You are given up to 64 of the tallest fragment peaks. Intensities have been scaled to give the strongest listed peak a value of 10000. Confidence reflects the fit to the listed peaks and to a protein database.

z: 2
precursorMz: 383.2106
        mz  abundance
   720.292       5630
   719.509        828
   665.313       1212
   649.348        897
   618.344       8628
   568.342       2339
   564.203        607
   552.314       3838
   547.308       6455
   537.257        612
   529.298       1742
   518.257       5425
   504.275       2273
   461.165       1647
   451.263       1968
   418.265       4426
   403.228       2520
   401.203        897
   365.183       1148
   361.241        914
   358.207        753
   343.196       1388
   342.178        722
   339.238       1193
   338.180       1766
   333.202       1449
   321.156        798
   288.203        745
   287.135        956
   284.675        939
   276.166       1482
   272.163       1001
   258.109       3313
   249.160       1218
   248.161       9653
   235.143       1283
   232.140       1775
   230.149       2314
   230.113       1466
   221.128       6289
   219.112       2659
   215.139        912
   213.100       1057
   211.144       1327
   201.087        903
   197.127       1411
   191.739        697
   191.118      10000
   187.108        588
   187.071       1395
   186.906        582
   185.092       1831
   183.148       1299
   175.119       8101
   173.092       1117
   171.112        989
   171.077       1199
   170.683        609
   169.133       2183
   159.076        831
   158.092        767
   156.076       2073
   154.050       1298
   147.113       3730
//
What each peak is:
147.11,y1 +K
248.16,y2 +T
361.24,y3 +I
418.27,y4 +G
547.31,y5 +E
618.34,y6 +A
219.11,b2 +FA
518.26,b5 +EGI
230.15,y2-H2O
529.30,y5-H2O
191.12,a2
258.11,internal-AEG
272.16,internal-GIT
401.20,internal-EGIT
Proposed peptide: FAEGITK
Match confidence: 0.99
Modified residues: none
Chemical formula: C35H56N8O11
Calculated mass: 764.4069 Da
Matched intensity: 43%
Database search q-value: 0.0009
From protein: Exosome RNA helicase MTR4 (MTREX, P42285)
Residues: 1023-1029
Taxon: Homo sapiens

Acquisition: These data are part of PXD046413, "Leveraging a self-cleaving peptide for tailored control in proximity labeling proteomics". The biological source of the sample is Homo sapiens. Recorded for this sample: material: cells; extract: streptavidin pull-down of biotinylated proteins. Enzyme: trypsin. The mass spectrometer was Q Exactive HF. The software merged each recognised isotope cluster into one peak at charge 1.